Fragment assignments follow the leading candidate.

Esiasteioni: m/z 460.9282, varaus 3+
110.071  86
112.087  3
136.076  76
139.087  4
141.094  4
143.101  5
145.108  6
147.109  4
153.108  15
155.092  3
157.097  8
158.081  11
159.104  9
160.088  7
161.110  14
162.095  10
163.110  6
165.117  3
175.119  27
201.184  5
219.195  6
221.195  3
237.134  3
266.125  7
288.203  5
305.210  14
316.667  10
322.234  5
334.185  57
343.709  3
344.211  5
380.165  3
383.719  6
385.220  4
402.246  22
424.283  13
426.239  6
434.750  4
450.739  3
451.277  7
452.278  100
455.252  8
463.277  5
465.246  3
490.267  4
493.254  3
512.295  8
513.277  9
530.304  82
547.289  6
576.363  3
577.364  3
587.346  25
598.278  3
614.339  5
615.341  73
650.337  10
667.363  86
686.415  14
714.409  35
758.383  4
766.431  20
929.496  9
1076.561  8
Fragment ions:
ion	m/z
y1 +R	175.119
y2 +L	288.203
y3 +N	402.246
y4 +Q	530.304
y5 +H	667.363
y5++	334.185
y6 +V	766.431
y6++	383.719
y7 +Y	929.496
y7++	465.246
b1 +(itraq8)-F	452.278
b2 +Y	615.341
b3 +V	714.409
b4++ +H	426.239
b5++ +Q	490.267
b6++ +N	547.289
y3-NH3	385.220
y4-H2O	512.295
y4-NH3	513.277
y5-NH3	650.337
a1	424.283
a2	587.346
a3	686.415
precursor-NH3+++	455.252
int VH	237.134
int HQ	266.125
int HQN	380.165
int HQNL	493.254
immonium H	110.071
immonium R-NH3	112.087
immonium Y	136.076
whole tag	305.210
Likeliest peptide: (itraq8)-FYVHQNLR
How sure: firm, 99%
Alternative assignments: none close
Modifications: an iTRAQ 8-plex tag on the N-terminus
Calculated monoisotopic mass: 1379.7617 Da
Precursor mass error: +0.8 ppm
Bond coverage: 7 of 7
Species: Phaeodactylum tricornutum
Observed mass: 1379.763 Da
Order not fixed by the main ion series: none

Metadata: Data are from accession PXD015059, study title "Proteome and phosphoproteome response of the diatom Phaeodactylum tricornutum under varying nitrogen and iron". Material from Phaeodactylum tricornutum was analysed. Sample conditions: material: cells. Peptides were generated by digestion with trypsin. Mass spectrometer used: LTQ Orbitrap Velos.